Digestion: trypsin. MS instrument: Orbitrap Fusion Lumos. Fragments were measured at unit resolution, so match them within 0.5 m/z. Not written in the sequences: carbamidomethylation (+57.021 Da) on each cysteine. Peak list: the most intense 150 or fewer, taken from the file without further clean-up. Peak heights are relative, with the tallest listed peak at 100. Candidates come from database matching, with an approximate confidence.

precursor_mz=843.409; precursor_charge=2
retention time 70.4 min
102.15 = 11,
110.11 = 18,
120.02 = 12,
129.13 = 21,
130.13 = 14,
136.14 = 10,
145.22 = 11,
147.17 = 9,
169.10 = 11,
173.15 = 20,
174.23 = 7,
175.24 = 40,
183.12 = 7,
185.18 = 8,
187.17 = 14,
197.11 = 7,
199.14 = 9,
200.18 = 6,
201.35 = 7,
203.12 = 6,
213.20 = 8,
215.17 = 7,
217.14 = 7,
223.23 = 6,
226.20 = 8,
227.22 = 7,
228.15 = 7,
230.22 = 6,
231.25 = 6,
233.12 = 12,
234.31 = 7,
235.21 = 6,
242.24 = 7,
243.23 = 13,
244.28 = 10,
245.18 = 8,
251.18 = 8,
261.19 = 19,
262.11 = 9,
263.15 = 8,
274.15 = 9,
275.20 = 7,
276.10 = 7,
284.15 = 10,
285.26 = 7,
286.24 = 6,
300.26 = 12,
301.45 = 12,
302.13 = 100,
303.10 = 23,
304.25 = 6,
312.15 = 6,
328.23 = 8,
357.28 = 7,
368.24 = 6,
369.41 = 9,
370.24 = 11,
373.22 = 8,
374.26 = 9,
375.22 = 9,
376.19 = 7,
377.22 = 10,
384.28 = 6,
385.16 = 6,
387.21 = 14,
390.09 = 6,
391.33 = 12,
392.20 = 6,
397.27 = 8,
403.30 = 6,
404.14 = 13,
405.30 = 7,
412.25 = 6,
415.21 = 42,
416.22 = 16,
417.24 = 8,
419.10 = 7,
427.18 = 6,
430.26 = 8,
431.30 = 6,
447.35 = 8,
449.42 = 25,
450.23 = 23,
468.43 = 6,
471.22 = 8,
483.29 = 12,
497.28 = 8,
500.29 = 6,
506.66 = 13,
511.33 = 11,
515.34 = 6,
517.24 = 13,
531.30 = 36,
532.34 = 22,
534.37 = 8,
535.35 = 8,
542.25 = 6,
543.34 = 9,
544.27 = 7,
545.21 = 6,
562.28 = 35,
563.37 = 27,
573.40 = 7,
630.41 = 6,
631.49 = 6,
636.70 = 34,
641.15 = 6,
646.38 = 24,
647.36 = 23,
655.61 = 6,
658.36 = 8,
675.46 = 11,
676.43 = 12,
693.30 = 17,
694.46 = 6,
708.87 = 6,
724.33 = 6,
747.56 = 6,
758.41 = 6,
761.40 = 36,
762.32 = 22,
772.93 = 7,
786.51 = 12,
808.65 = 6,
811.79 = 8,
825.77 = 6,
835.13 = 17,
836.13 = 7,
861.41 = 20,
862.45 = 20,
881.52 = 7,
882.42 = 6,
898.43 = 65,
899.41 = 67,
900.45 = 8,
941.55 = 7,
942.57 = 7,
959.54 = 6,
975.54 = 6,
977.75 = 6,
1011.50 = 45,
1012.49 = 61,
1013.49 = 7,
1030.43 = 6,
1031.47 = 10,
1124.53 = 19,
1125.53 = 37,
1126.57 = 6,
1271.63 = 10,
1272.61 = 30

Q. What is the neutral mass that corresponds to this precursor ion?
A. By the relation M = (m/z − 1.00728) × 2, M is 1684.803 Da.

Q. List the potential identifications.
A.
  DGEIFLLHDDNLER [0.99]

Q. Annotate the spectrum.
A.
175.24,y1
417.24,y3
531.30,y4
646.38,y5
761.40,y6
898.43,y7
1011.50,y8
1124.53,y9
1271.63,y10
636.70,y10(2+)
173.15,b2
302.13,b3
415.21,b4
562.28,b5
675.46,b6
284.15,b3-18
397.27,b4-18
274.15,a3
387.21,a4
534.37,a5
110.11,Imm-H
120.02,Imm-F
416.22,b4 M+1
762.32,y6 M+1

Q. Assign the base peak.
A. You are looking at b3 at m/z 302.13, which corresponds to the first 3 residues (DGE), charge 1+.